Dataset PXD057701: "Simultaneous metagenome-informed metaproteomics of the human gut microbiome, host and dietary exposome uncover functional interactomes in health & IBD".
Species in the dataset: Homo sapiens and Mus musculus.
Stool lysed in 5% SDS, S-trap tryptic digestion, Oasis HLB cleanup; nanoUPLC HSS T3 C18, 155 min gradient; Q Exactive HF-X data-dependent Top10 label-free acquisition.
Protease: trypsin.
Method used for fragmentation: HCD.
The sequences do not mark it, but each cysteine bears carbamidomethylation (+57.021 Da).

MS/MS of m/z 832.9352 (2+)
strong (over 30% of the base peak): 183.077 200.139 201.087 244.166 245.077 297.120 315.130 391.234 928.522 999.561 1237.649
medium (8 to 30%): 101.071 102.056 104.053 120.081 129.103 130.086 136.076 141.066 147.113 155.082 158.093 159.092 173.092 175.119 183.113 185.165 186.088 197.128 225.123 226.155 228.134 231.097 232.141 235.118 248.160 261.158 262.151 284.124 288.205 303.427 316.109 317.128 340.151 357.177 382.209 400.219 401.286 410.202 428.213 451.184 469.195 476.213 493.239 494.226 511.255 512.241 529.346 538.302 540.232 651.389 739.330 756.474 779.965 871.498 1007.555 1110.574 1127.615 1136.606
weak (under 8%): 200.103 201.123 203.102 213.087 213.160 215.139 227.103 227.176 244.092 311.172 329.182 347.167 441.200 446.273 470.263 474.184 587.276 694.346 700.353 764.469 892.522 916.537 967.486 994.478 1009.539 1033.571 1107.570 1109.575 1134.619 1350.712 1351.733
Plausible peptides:
* EANLTEDQILFFPK (prob. 99%)
Molecular formula: C77H117N17O24
Theoretical neutral mass: 1663.8457 Da
Bond coverage: 12 of 13
Protein: Complement component C8 gamma chain (C8g, Q8VCG4)
Species: Mus musculus
Precursor neutral mass: 1663.856 Da
Residues whose order the peaks leave open: E1-A2
Assigned peaks:
244.166 y2
297.120 b3-H2O
315.130 b3
391.234 y3
245.077 internal-ED
183.077 b2-H2O
1237.649 y10
201.087 b2
200.139 internal-NL-CO
120.081 Imm-F
173.092 a2
147.113 y1
129.103 y1-H2O
538.302 y4
1007.555 y8
1136.606 y9
186.088 internal-AN
102.056 a1
158.093 internal-AN-CO
651.389 y5
228.134 internal-NL
511.255 b5-H2O
197.128 internal-LT-H2O
226.155 y2-H2O
130.086 y1-NH3
101.071 Imm-Q
428.213 b4
231.097 internal-TE
410.202 b4-H2O
400.219 a4
357.177 internal-DQI
512.241 b5-NH3
261.158 internal-LF
329.182 internal-NLT
892.522 y7
311.172 internal-NLT-H2O
213.087 internal-TE-H2O
215.139 internal-LT
203.102 internal-TE-CO
227.176 internal-IL
470.263 internal-DQIL
474.184 internal-TEDQ
764.469 y6
244.092 internal-DQ